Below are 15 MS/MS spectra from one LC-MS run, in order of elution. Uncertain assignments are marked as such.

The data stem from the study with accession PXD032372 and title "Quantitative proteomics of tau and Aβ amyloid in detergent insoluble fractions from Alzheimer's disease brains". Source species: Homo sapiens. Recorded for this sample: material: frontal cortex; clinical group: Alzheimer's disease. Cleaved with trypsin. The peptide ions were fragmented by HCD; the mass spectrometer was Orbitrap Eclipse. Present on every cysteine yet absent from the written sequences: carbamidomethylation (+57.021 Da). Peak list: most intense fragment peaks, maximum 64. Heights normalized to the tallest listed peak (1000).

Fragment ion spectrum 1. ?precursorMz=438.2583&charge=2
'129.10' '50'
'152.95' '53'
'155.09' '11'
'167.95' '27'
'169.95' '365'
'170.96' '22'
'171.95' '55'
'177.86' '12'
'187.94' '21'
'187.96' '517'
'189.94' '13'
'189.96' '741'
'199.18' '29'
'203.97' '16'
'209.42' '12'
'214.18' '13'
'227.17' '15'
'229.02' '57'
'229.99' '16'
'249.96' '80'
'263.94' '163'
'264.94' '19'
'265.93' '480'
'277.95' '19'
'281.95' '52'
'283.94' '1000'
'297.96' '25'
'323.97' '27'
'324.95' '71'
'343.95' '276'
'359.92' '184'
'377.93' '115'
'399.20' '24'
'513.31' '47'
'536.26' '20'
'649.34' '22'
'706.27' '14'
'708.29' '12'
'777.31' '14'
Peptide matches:
* LLLHHDK (prob. 90%)
Calculated mass: 874.5025 Da
Backbone bonds with an ion: 3 of 6
Source protein: Ras GTPase-activating protein 2 (RASA2, Q15283)
Protein's organism: Homo sapiens
Labelled peaks:
| m/z | ion |
|---|---|
| 399.20 | y3 |
| 536.26 | y4 |
| 649.34 | y5 |
| 227.17 | b2 |
| 129.10 | y1-H2O |
| 199.18 | a2 |

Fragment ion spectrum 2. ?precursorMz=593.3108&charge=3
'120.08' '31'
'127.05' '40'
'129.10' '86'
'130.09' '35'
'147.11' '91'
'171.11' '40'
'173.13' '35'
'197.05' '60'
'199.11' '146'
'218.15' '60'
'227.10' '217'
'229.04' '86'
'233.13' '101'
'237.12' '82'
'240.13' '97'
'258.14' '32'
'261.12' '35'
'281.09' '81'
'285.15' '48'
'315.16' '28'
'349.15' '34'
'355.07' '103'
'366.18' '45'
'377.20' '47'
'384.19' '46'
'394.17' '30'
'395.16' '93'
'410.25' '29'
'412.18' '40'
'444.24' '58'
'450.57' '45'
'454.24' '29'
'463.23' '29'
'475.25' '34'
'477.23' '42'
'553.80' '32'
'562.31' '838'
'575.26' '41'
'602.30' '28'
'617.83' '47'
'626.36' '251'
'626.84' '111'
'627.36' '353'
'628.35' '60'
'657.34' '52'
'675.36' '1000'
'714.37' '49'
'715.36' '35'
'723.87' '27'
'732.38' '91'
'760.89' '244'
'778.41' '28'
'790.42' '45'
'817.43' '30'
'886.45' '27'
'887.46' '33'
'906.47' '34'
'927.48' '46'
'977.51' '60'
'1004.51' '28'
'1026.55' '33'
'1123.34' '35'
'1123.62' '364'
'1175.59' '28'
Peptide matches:
* GSLGNPEPVGRPAAEQAK (prob. 99%)
Calculated mass: 1776.9119 Da
Backbone bonds with an ion: 12 of 17
Source protein: Centrosomal protein of 170 kDa protein B (CEP170B, Q9Y4F5)
Protein's organism: Homo sapiens
Labelled peaks:
| m/z | ion |
|---|---|
| 147.11 | y1 |
| 218.15 | y2 |
| 475.25 | y4 |
| 714.37 | y7 |
| 927.48 | y9 |
| 1026.55 | y10 |
| 1123.62 | y11 |
| 562.31 | y11++ |
| 626.84 | y12++ |
| 675.36 | y13++ |
| 732.38 | y14++ |
| 760.89 | y15++ |
| 817.43 | y16++ |
| 258.14 | b3 |
| 315.16 | b4 |
| 129.10 | y1-H2O |
| 130.09 | y1-NH3 |
| 553.80 | y11-NH3++ |
| 617.83 | y12-H2O++ |
| 723.87 | y14-NH3++ |
| 127.05 | b2-H2O |
| 240.13 | b3-H2O |
| 412.18 | b5-NH3 |
| 171.11 | LG internal |
| 199.11 | PE-CO internal |
| 227.10 | PE internal |
| 285.15 | LGN internal |
| 410.25 | PVGR internal |

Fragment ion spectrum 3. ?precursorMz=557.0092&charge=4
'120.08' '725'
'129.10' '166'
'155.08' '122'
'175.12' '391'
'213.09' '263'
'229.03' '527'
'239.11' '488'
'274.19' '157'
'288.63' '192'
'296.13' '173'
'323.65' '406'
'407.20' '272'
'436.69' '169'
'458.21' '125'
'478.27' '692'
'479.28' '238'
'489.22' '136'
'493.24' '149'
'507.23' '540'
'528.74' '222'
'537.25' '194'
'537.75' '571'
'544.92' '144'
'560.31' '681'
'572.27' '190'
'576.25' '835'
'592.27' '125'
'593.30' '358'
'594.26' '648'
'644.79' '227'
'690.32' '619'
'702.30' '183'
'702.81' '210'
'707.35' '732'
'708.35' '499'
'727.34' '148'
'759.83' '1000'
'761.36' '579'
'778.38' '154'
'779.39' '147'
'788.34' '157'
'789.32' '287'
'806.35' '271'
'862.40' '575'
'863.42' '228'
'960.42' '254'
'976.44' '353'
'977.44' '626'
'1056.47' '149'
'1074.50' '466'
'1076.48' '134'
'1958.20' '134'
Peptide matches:
* RREQQDTAESSDDFGSQLR (prob. 90%)
Calculated mass: 2224.0105 Da
Backbone bonds with an ion: 8 of 18
Source protein: Protein bassoon (BSN, Q9UPA5)
Protein's organism: Homo sapiens
Labelled peaks:
| m/z | ion |
|---|---|
| 175.12 | y1 |
| 560.31 | y5 |
| 690.32 | y18+++ |
| 407.20 | b6++ |
| 493.24 | b8++ |
| 644.79 | b11++ |
| 702.30 | b12++ |
| 759.83 | b13++ |
| 592.27 | b10-H2O++ |
| 960.42 | b17-H2O++ |
| 120.08 | Imm-F |
| 702.81 | b12++ 13C |

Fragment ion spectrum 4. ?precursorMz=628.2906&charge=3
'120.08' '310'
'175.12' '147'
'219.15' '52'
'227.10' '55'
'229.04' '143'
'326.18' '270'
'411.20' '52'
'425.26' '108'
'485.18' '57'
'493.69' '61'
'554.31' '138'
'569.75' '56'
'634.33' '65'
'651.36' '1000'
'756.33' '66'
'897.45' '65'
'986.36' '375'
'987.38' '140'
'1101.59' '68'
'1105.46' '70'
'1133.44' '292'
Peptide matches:
* SSVHSEEDDFVPELHR (prob. 90%)
Calculated mass: 1881.8493 Da
Backbone bonds with an ion: 7 of 15
Source protein: Rho GTPase-activating protein 32 (ARHGAP32, A7KAX9)
Protein's organism: Homo sapiens
Labelled peaks:
| m/z | ion |
|---|---|
| 175.12 | y1 |
| 425.26 | y3 |
| 554.31 | y4 |
| 651.36 | y5 |
| 326.18 | y5++ |
| 411.20 | b4 |
| 986.36 | b9 |
| 493.69 | b9++ |
| 1133.44 | b10 |
| 634.33 | y5-NH3 |
| 120.08 | Imm-F |

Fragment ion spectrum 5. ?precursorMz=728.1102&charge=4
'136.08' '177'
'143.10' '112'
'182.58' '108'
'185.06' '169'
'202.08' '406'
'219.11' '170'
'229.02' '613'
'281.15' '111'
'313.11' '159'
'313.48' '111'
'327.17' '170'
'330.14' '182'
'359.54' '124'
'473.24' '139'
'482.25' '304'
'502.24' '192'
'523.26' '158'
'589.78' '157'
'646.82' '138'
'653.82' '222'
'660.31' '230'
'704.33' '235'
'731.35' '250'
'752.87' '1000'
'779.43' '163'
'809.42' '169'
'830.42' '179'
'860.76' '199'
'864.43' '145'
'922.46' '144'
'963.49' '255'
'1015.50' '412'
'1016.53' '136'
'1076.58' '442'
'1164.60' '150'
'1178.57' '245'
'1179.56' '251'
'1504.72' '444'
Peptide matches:
* SNQPSPAVHSSTVIPTGAYGQVAHSMASK (prob. 90%)
Calculated mass: 2908.4138 Da
Backbone bonds with an ion: 12 of 28
Source protein: Protein TANC2 (TANC2, Q9HCD6)
Protein's organism: Homo sapiens
Labelled peaks:
| m/z | ion |
|---|---|
| 523.26 | y5 |
| 660.31 | y6 |
| 731.35 | y7 |
| 830.42 | y8 |
| 1015.50 | y10 |
| 1178.57 | y11 |
| 589.78 | y11++ |
| 653.82 | y13++ |
| 704.33 | y14++ |
| 1504.72 | y15 |
| 752.87 | y15++ |
| 502.24 | y15+++ |
| 809.42 | y16++ |
| 860.76 | y26+++ |
| 202.08 | b2 |
| 330.14 | b3 |
| 646.82 | b13++ |
| 185.06 | b2-NH3 |
| 313.11 | b3-NH3 |
| 327.17 | PTGA internal |
| 136.08 | Imm-Y |

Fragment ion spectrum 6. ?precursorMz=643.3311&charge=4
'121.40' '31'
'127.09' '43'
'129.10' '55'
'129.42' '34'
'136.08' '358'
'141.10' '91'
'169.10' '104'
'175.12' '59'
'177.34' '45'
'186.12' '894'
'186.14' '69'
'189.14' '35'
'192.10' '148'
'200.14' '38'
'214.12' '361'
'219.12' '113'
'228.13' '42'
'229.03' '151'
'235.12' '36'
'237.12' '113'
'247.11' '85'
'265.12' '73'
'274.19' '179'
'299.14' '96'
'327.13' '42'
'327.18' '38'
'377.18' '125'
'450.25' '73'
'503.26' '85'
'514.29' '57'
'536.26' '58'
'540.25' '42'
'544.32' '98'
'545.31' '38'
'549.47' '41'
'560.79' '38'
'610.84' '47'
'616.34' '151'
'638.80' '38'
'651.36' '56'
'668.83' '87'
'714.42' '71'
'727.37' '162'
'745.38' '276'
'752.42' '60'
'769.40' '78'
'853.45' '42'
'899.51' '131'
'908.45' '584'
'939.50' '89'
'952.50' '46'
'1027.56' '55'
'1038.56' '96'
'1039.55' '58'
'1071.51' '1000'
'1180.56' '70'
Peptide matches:
* YTPAYAHLVTPAEEGAGGAGLGPSKR (prob. 90%)
Calculated mass: 2569.2925 Da
Backbone bonds with an ion: 8 of 25
Source protein: Peroxisomal targeting signal 1 receptor (PEX5, P50542)
Protein's organism: Homo sapiens
Labelled peaks:
| m/z | ion |
|---|---|
| 175.12 | y1 |
| 544.32 | y5 |
| 714.42 | y7 |
| 899.51 | y10 |
| 450.25 | y10++ |
| 1027.56 | y12 |
| 514.29 | y12++ |
| 727.37 | y16++ |
| 952.50 | y20++ |
| 769.40 | y24+++ |
| 265.12 | b2 |
| 237.12 | a2 |
| 228.13 | GLG internal |
| 540.25 | PAYAH internal |
| 136.08 | Imm-Y |
Further peaks fit a co-eluting peptide: NVYYELNDVR, 2+, precursor 642.82. Ions: b2 214.12, y2 274.19, b3 377.18, y4 503.26, y5 616.34, y6 745.38, y7 908.45, y8 1071.51

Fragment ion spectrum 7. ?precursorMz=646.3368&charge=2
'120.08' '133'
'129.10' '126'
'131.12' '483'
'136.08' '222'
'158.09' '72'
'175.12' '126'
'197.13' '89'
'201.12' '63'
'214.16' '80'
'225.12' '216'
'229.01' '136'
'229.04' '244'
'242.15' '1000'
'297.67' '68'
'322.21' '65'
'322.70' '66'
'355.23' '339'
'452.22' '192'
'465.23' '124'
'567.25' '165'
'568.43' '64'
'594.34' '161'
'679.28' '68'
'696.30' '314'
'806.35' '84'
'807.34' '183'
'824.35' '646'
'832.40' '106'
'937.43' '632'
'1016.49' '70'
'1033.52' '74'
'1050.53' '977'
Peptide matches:
* LQLLQEDYNR (prob. 99%)
Calculated mass: 1290.6568 Da
Backbone bonds with an ion: 7 of 9
Source protein: Rho guanine nucleotide exchange factor 12 (ARHGEF12, Q9NZN5)
Protein's organism: Homo sapiens
Labelled peaks:
| m/z | ion |
|---|---|
| 175.12 | y1 |
| 452.22 | y3 |
| 567.25 | y4 |
| 696.30 | y5 |
| 824.35 | y6 |
| 937.43 | y7 |
| 1050.53 | y8 |
| 242.15 | b2 |
| 355.23 | b3 |
| 158.09 | y1-NH3 |
| 679.28 | y5-NH3 |
| 806.35 | y6-H2O |
| 807.34 | y6-NH3 |
| 225.12 | b2-NH3 |
| 214.16 | a2 |
| 136.08 | Imm-Y |

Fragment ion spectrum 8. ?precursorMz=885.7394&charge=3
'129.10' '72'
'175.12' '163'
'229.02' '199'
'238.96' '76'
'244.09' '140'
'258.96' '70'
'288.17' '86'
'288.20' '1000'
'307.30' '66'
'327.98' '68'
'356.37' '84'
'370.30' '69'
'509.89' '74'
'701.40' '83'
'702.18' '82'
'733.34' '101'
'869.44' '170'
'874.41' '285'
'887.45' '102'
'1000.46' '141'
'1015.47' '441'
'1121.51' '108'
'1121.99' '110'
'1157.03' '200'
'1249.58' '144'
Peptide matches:
* GDAVAGWGGHPALGCPHPPEDDSSLR (prob. 90%)
Calculated mass: 2654.1932 Da
Backbone bonds with an ion: 8 of 25
Source protein: Serine/threonine-protein kinase LMTK3 (LMTK3, Q96Q04)
Protein's organism: Homo sapiens
Labelled peaks:
| m/z | ion |
|---|---|
| 175.12 | y1 |
| 288.20 | y2 |
| 1015.47 | y9 |
| 1249.58 | y11 |
| 874.41 | y16++ |
| 1121.51 | y21++ |
| 1157.03 | y22++ |
| 244.09 | b3 |

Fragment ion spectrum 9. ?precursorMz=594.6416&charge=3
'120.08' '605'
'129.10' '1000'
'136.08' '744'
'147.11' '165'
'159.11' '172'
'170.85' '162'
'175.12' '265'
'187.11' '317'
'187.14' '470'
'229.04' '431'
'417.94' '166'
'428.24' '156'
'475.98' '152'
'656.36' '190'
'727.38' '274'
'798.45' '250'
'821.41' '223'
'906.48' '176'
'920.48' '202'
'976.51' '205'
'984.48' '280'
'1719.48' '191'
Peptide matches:
* KLLDADAAYEELM[Oxidation]KR (prob. 90%)
Calculated mass: 1780.9029 Da
Backbone bonds with an ion: 4 of 14
Source protein: Protein piccolo (PCLO, Q9Y6V0)
Protein's organism: Homo sapiens
Labelled peaks:
| m/z | ion |
|---|---|
| 175.12 | y1 |
| 821.41 | y6 |
| 984.48 | y7 |
| 656.36 | b6 |
| 798.45 | b8 |
| 920.48 | y7-CH4SO |
| 136.08 | Imm-Y |

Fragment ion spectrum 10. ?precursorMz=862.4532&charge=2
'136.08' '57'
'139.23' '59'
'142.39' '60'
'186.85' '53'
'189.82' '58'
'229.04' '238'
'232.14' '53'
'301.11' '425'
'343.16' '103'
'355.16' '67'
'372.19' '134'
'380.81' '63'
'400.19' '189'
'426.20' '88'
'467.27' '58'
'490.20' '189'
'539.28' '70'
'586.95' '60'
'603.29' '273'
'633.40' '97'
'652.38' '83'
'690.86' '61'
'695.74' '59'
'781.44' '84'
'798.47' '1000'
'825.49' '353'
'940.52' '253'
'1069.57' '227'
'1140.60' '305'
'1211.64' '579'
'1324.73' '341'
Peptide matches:
* ANDVIAAEDGPQVLVGR (prob. 99%)
Calculated mass: 1722.8901 Da
Backbone bonds with an ion: 8 of 16
Source protein: Membrane-associated phosphatidylinositol transfer protein 3 (PITPNM3, Q9BZ71)
Protein's organism: Homo sapiens
Labelled peaks:
| m/z | ion |
|---|---|
| 232.14 | y2 |
| 825.49 | y8 |
| 940.52 | y9 |
| 1069.57 | y10 |
| 1140.60 | y11 |
| 1211.64 | y12 |
| 1324.73 | y13 |
| 301.11 | b3 |
| 400.19 | b4 |
| 372.19 | a4 |

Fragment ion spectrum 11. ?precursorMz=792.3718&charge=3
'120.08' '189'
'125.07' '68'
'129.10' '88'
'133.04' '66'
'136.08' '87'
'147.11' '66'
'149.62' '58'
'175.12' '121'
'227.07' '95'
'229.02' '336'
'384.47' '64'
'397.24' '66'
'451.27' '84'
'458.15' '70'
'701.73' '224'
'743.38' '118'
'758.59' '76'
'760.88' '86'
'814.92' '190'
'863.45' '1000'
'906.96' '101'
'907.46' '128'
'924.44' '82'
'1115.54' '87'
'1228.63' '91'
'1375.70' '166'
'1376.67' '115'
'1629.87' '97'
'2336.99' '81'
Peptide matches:
* EDSGSSSPPGVFLEKDYEIYR (prob. 90%)
Calculated mass: 2374.0965 Da
Backbone bonds with an ion: 9 of 20
Source protein: Rho GTPase-activating protein 39 (ARHGAP39, Q9C0H5)
Protein's organism: Homo sapiens
Labelled peaks:
| m/z | ion |
|---|---|
| 175.12 | y1 |
| 451.27 | y3 |
| 743.38 | y5 |
| 1115.54 | y8 |
| 1228.63 | y9 |
| 1375.70 | y10 |
| 814.92 | y13++ |
| 863.45 | y14++ |
| 906.96 | y15++ |
| 227.07 | b2-H2O |
| 458.15 | b5-H2O |
| 120.08 | Imm-F |
| 136.08 | Imm-Y |
| 907.46 | y15++ 13C |

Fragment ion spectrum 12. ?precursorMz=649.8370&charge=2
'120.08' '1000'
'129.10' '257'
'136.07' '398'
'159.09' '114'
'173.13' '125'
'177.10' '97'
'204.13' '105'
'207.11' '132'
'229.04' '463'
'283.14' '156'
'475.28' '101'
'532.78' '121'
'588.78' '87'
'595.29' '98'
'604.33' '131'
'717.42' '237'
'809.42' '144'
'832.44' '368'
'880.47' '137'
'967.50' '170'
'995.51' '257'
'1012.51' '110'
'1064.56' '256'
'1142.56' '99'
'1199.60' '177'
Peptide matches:
* VGFYDIEGTLGK (prob. 99%)
Calculated mass: 1297.6554 Da
Backbone bonds with an ion: 8 of 11
Source protein: Serine/threonine-protein kinase SIK2 (SIK2, Q9H0K1)
Protein's organism: Homo sapiens
Labelled peaks:
| m/z | ion |
|---|---|
| 204.13 | y2 |
| 475.28 | y5 |
| 604.33 | y6 |
| 717.42 | y7 |
| 832.44 | y8 |
| 995.51 | y9 |
| 1142.56 | y10 |
| 1199.60 | y11 |
| 129.10 | a2 |
| 120.08 | Imm-F |
| 136.07 | Imm-Y |

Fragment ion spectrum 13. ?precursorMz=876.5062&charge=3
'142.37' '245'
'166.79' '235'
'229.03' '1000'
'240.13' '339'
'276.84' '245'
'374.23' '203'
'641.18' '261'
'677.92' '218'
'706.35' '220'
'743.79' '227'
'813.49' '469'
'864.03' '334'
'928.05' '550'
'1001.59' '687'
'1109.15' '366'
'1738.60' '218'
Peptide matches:
* TAPAATLFQTSALPPALLRPAPGPIR (prob. 60%)
Labelled peaks:
| m/z | ion |
|---|---|
| 677.92 | y13++ |
| 813.49 | y16++ |
| 864.03 | y17++ |
| 928.05 | y18++ |
| 1001.59 | y19++ |
| 240.13 | APA internal |

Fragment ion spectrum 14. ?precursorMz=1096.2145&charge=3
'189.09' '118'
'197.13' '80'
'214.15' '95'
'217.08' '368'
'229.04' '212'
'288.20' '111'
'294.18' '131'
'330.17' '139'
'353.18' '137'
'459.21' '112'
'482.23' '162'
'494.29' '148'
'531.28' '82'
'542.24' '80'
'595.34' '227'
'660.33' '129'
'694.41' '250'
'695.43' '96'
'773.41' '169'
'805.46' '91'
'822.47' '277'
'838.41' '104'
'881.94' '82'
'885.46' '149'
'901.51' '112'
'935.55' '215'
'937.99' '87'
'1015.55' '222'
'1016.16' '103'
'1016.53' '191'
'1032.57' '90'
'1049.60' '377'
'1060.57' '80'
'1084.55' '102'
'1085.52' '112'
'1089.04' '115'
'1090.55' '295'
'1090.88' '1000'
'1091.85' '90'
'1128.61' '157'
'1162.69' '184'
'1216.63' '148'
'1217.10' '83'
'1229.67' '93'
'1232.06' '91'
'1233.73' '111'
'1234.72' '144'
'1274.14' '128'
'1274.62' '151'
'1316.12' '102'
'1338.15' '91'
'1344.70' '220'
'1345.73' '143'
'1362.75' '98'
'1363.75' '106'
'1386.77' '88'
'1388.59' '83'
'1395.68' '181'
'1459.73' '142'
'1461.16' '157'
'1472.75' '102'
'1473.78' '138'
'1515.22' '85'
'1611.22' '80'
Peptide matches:
* QLQELEDKQNADISAMQDTINKLENELR (prob. 90%)
Calculated mass: 3285.6147 Da
Backbone bonds with an ion: 11 of 27
Source protein: Neurofilament light polypeptide (NEFL, P07196)
Protein's organism: Homo sapiens
Labelled peaks:
| m/z | ion |
|---|---|
| 288.20 | y2 |
| 531.28 | y4 |
| 660.33 | y5 |
| 773.41 | y6 |
| 901.51 | y7 |
| 1015.55 | y8 |
| 1229.67 | y10 |
| 1344.70 | y11 |
| 1472.75 | y12 |
| 937.99 | y16++ |
| 1338.15 | y23++ |
| 353.18 | b3-NH3 |
| 482.23 | b4-NH3 |
| 838.41 | b7-H2O |
| 214.15 | a2 |
| 1090.55 | precursor-NH3+++ |
| 1090.88 | precursor-NH3+++ 13C |
Further peaks fit a co-eluting peptide: SEIETQTEGSTEKENDEEKGPETVGSEVEALNLQVTSLFK, 4+, precursor 1096.28. Ions: b2 217.08, y2 294.18, b3 330.17, b4 459.21, y4 494.29, y5 595.34, y6 694.41, y7 822.47, y8 935.55, y9 1049.60, y10 1162.69, y12 1362.75

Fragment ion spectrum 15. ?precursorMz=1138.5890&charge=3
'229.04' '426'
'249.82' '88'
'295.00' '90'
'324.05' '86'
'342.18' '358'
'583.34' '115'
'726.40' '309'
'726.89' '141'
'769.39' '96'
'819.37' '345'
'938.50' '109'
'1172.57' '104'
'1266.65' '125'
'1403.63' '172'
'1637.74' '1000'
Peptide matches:
* MPIIQDALAVLTNAVIIPHSGWENSPLQDDR (prob. 60%)
Labelled peaks:
| m/z | ion |
|---|---|
| 1403.63 | y12 |
| 1637.74 | y14 |
| 819.37 | y14++ |
| 1266.65 | y23++ |
| 342.18 | b3 |
| 583.34 | b5 |
| 769.39 | b7 |
| 1172.57 | y21-H2O++ |